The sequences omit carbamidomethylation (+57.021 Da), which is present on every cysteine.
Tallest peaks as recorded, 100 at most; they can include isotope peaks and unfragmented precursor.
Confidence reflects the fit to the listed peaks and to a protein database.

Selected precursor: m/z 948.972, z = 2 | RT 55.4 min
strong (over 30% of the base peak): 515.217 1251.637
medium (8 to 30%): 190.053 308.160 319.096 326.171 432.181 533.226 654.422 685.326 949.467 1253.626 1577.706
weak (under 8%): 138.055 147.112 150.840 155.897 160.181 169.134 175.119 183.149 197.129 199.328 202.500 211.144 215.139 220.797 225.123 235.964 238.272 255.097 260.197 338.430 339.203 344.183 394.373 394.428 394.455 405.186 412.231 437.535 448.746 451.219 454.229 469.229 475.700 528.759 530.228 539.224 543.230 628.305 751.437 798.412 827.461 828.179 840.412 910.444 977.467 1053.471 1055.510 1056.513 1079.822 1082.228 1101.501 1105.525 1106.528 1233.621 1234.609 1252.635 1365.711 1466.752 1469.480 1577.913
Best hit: (+42.01)-M(+15.99)ELTIPVEQIGSEHQK (prob. 0.99)
Calculated mass: 1895.9299 Da
Intensity explained: 68%
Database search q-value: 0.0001
Source protein: Agenet-like domain-containing protein (A0A3Q0KGB7)
Residues: 1-16
Observed mass: 1895.929 Da
Residues the ladder does not order: P6-V7, E8-Q9, S12-E13, H14-Q15
Annotation: y_1 = 147.112; y_3 = 412.231; y_5 = 628.305; y_6 = 685.326; y_7 = 798.412; y_9 = 1055.510; y_11 = 1251.637; b_1 = 190.053; b_2 = 319.096; b_3 = 432.181; b_4 = 533.226; y_11-H2O = 1233.621; y_11-NH3 = 1234.609; b_2-CH4SO = 255.097; b_4-CH4SO = 469.229; b_4-H2O = 515.217; int PV-CO = 169.134; int IP-CO = 183.149; int PV = 197.129; int IP = 211.144; int LT = 215.139; int PVE-H2O = 308.160; int PVE = 326.171; int ELT = 344.183; int PVEQ = 454.229; y_9 iso1 = 1056.513; y_11 iso1 = 1252.635

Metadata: In terms of species, the sample is from Schistosoma mansoni. The peptides come from proteins digested with trypsin.